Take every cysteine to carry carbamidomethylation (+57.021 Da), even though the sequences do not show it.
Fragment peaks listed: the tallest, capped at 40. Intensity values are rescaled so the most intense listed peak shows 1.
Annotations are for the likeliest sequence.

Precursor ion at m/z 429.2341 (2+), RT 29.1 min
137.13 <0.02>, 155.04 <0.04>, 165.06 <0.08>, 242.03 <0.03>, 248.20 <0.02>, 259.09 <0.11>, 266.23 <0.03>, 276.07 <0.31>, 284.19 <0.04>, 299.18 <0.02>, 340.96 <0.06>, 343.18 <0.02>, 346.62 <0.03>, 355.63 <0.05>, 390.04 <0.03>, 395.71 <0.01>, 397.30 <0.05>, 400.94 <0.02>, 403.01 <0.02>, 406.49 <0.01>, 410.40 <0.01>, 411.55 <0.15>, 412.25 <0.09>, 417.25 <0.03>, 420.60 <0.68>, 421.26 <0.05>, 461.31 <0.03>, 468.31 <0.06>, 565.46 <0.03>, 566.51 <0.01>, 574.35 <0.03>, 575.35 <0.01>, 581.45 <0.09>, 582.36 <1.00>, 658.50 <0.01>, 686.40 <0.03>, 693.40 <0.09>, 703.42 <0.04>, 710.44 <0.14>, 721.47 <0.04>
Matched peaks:
ion	m/z
y1 +K[+8.0142]	155.04
y2 +E	284.19
y3 +I	397.30
y4 +A	468.31
y5 +N	582.36
y6 +Q	710.44
y6^2	355.63
b2 +FQ	276.07
b4 +NA	461.31
b5 +I	574.35
b6 +E	703.42
y2-H2O	266.23
y6-NH3	693.40
b2-NH3	259.09
b6-NH3	686.40
a2	248.20
prec-H2O^2	420.60
b5 M+1	575.35
Match: FQNAIEK[+8.0142] (0.99)
Modifications: a heavy SILAC label on K7
Molecular formula: C32[13C]6H60N8[15N]2O12
Calculated monoisotopic mass: 856.4534 Da
Precursor error: +0.3 ppm
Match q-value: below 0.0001
Source protein: 6-phosphogluconate dehydrogenase, decarboxylating (NWMN_2201, A0A0H3KID5)
Location: 38-44
Species: Staphylococcus aureus
Observed mass: 856.454 Da
Order not shown by the fragments: none

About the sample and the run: The origin of the sample is Staphylococcus aureus subsp. aureus str. Newman. The digest was prepared with trypsin. Fragmentation = CID. Fragment tolerance: 0.5 m/z.